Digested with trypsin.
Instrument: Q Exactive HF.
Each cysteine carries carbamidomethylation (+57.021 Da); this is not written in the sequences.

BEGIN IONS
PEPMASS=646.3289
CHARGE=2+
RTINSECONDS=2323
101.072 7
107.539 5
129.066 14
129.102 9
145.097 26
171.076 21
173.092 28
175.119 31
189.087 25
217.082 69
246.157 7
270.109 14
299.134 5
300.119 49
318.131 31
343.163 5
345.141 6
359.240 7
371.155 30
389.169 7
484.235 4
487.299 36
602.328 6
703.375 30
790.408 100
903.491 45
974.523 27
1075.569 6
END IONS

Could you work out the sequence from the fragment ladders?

The precursor at m/z 646.3289, charge 2+, has a neutral mass of 1290.643 Da.

y series from the C-terminal end, starting value H2O + H+ (19.018):
y1 175.119: +156.101 = R
y2 246.157: +71.038 = A
y3 359.240: +113.083 = L/I
y4 487.299: +128.059 = Q
y5 602.328: +115.029 = D
y6 703.375: +101.047 = T
y7 790.408: +87.033 = S
y8 903.491: +113.083 = L/I
y9 974.523: +71.032 = A
y10 1075.569: +101.046 = T
The whole peptide (MH+) lies 216.08 above the last y ion, matching a mass that would fit D + T, or E + S

b series | from N-terminus | start H+ (1.007):
b2 217.082: +216.075 = a mass that would fit D + T, or E + S
b3 318.131: +101.049 = T
b4 389.169: +71.038 = A

That gives <216.075>TALSTDQLAR; these steps do not settle the rest. I and L are not distinguished.

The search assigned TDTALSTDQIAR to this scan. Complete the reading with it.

Gap 216.075 -> TD (216.075)
The whole peptide comes to 1290.642 Da, against 1290.643 measured.

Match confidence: secure
Peak labels: Q immonium 101.072, int. TA-CO 145.097, int. TA 173.092, y1 175.119, a2 189.087, b2 217.082, y2 246.157, b3-H2O 300.119, b3 318.131, int. TDQ 345.141, y3 359.240, b4-H2O 371.155, b4 389.169, y4 487.299, y5 602.328, y6 703.375, y7 790.408, y8 903.491, y9 974.523, y10 1075.569